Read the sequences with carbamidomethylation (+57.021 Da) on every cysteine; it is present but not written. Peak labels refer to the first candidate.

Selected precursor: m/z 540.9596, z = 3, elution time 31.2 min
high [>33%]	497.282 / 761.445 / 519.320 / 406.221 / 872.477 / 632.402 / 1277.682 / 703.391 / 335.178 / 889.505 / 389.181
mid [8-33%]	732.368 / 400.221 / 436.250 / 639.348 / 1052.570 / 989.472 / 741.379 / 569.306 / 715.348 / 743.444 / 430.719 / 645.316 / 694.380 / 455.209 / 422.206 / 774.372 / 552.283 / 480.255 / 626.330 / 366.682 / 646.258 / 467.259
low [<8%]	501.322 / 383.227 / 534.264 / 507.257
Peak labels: no ion series assigned
Rank 1: unassigned

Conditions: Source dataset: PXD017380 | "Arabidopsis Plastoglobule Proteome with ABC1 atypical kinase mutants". Sample species: Arabidopsis thaliana. Conditions of this sample: strain: Col-0; time: 2.5 weeks growth; medium: soil, 16 hour photoperiod. Digestion enzyme: trypsin. Instrument | Q Exactive.